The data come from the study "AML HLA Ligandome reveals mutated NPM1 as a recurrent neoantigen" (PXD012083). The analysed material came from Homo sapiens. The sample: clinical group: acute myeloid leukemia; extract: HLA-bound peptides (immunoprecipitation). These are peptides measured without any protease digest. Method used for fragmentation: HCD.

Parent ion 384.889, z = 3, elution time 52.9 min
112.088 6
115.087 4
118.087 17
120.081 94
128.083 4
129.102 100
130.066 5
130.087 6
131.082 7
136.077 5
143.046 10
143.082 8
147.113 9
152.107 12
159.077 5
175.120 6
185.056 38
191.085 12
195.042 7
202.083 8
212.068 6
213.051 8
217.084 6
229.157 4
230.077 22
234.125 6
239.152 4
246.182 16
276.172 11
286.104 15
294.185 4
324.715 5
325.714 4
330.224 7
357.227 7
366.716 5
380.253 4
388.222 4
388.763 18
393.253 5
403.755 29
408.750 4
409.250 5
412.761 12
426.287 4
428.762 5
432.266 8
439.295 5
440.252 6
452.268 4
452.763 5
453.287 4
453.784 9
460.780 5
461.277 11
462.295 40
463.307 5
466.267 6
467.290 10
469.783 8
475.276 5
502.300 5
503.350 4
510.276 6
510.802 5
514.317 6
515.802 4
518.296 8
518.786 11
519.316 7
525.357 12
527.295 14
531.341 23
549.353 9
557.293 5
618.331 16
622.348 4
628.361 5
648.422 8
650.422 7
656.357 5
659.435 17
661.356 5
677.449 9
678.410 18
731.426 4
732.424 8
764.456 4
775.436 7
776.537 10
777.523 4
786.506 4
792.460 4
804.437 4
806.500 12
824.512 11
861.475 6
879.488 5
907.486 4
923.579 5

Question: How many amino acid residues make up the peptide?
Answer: The peptide is 9 residues long.

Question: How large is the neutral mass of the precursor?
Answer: 1151.645 Da = 3 × (m/z − 1.00728).

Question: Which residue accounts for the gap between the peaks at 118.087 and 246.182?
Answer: Gap 128.095: lysine (K), residue mass 128.095.

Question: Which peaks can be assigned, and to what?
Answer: Imm-R-NH3 = 112.09 | y1 = 118.09 | Imm-F = 120.08 | a2 = 202.08 | b2-H2O = 212.07 | b2-NH3 = 213.05 | y2-NH3 = 229.16 | b2 = 230.08 | y2 = 246.18 | y5^2 = 324.72 | y6-NH3^2 = 380.25 | y6^2 = 388.76 | y3 = 393.25 | y7-NH3^2 = 453.78 | y7^2 = 462.30 | y8-NH3^2 = 510.80 | b8^2 = 518.30 | y8^2 = 519.32 | internal FKRV = 531.34 | y5 = 648.42 | a7 = 879.49 | b7 = 907.49 | y7 = 923.58

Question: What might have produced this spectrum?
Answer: DNFKRVFKV (0.99)

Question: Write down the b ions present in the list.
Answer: b2, b7 and b8.